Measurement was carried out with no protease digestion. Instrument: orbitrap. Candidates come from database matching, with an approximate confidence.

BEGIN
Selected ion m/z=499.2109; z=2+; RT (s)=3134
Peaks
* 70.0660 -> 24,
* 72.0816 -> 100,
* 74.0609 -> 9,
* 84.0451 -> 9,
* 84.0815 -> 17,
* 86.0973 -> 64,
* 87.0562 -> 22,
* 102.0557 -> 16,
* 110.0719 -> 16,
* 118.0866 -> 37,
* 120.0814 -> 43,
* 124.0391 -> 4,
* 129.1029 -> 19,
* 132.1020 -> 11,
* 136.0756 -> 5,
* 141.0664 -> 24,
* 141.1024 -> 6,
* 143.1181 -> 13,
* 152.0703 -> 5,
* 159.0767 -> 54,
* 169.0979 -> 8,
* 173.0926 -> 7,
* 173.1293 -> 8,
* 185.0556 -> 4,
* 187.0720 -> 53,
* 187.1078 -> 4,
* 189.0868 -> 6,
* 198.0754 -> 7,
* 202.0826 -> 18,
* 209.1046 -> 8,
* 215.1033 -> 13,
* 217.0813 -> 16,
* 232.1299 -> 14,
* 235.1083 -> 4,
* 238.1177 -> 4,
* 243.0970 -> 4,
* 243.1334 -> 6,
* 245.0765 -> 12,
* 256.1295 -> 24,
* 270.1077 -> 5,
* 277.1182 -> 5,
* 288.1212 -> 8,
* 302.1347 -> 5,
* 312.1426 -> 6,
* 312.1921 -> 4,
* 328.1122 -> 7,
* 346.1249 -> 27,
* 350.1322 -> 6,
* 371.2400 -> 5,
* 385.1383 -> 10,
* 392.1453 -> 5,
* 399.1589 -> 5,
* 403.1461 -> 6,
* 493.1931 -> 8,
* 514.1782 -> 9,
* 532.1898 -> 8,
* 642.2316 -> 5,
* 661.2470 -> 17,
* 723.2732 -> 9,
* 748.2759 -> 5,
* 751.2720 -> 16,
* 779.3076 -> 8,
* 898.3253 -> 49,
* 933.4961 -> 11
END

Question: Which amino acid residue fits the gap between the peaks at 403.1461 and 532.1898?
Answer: Subtraction gives 129.0437, which matches the residue mass of glutamate (E) (129.0426).

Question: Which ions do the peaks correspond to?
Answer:
| m/z | ion |
|---|---|
| 118.0866 | y1 +V |
| 232.1299 | y2 +N |
| 187.0720 | b2 +GE |
| 288.1212 | b3 +T |
| 403.1461 | b4 +D |
| 532.1898 | b5 +E |
| 215.1033 | y2-NH3 |
| 302.1347 | y3-NH3 |
| 270.1077 | b3-H2O |
| 385.1383 | b4-H2O |
| 514.1782 | b5-H2O |
| 661.2470 | b6-H2O |
| 748.2759 | b7-H2O |
| 159.0767 | a2 |
| 328.1122 | internal-ETD-H2O |
| 346.1249 | internal-ETD |
| 392.1453 | internal-DEF |
| 493.1931 | internal-TDEF |
| 72.0816 | imm V |
| 74.0609 | imm T |
| 84.0451 | imm E-H2O |
| 87.0562 | imm N |
| 102.0557 | imm E |
| 120.0814 | imm F |

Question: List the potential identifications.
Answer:
  GETDEFSNV - almost certain, 99%

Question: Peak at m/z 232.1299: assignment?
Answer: m/z 232.1299 is due to y2, that is, the last 2 residues (NV), charge 1+.

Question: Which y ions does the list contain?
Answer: y1 and y2.

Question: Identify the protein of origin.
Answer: Acyl-CoA-binding domain-containing protein 5 (ACBD5, Q5T8D3), residues 398 to 406.

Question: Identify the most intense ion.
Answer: Peak at m/z 72.0816, assigned imm V: the immonium ion of valine.